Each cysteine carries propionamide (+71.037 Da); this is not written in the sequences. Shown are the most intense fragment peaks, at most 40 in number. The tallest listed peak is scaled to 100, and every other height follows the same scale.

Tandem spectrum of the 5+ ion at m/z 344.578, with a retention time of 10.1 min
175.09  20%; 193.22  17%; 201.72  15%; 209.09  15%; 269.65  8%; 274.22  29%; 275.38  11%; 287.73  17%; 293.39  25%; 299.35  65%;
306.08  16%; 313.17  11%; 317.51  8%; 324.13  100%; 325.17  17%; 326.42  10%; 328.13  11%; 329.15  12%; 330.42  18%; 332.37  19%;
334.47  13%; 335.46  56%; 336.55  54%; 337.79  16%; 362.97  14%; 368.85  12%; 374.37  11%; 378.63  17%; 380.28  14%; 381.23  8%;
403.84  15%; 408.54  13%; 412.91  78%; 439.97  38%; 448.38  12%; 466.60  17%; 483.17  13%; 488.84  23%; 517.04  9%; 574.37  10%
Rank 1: AHDEKNEAHIGDKVR (99%)
Modifications: none; Elemental formula: C71H115N25O25; Bond coverage: 5 of 14; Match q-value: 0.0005; Order not fixed by the main ion series: A1-H2, E4-I10, G11-K13
What each peak is:
* 175.09 = y1
* 209.09 = b2
* 274.22 = y2
* 299.35 = y8^3 or b8^3
* 306.08 = b3-H2O
* 324.13 = b3
* 412.91 = y7^2 or b7^2
* 448.38 = b8^2 or y8^2
* 517.04 = b9^2 or y4
* 574.37 = y5

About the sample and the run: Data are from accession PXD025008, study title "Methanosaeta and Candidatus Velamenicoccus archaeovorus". Sample details: run type: fraction series; organism: Methanosaeta and Candidatus Velamenicoccus archaeovorus (enrichment culture); material: cells; medium: methanogenic medium with limonene as carbon source; fraction: gel slice 10. The sample was digested using trypsin. Instrument: LTQ Orbitrap Velos (fragmentation by CID). The fragment scans are low resolution (about ±0.5 m/z).